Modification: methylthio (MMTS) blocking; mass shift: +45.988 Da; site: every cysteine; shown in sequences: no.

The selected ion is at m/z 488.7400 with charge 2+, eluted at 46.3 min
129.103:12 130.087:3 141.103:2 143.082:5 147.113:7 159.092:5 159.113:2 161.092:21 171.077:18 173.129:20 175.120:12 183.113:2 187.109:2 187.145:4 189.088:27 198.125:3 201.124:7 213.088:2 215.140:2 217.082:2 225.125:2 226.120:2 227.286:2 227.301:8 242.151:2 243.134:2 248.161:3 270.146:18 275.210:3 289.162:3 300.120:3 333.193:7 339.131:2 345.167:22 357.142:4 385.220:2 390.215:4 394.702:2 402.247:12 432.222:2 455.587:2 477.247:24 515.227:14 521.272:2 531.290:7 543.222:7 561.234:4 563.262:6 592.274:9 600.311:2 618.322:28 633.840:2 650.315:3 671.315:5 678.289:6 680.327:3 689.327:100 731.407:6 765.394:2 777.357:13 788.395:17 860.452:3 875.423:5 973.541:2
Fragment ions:
m/z 129.103: y1-H2O
m/z 130.087: y1-NH3
m/z 147.113: y1
m/z 159.092: Imm-W
m/z 159.113: int. SV-CO
m/z 161.092: a2
m/z 171.077: b2-H2O
m/z 187.109: int. SV
m/z 189.088: b2
m/z 213.088: int. PD
m/z 270.146: b3-H2O
m/z 300.120: int. PDS
m/z 333.193: y2
m/z 345.167: y6++
m/z 357.142: int. PDSG
m/z 390.215: y3
m/z 394.702: y7++
m/z 477.247: y4
m/z 543.222: int. PDSGW
m/z 592.274: y5
m/z 671.315: y6-H2O
m/z 689.327: y6
m/z 788.395: y7
m/z 875.423: y8
Sequence: TSVPDSGWK
Probability: 0.99
Mods: none | Elemental formula: C43H65N11O15 | Calculated mass: 975.4662 Da | Error: -0.7 ppm | Bond coverage: 8 of 8 | Precursor neutral mass: 975.465 Da | Stretches of unproven order: none

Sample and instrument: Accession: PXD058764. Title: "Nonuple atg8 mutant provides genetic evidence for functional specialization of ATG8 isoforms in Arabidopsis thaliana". In terms of species, the sample is from Arabidopsis thaliana. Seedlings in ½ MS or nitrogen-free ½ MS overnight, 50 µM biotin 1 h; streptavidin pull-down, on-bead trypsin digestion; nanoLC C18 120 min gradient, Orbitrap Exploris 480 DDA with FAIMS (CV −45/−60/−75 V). Sample details: strain: Col-0; material: seedlings, 7-day-old; extract: streptavidin pull-down of biotinylated proteins, on-bead trypsin digest. Digestion of the proteins employed trypsin. MS2 spectra: HCD, acquired on Orbitrap Exploris 480.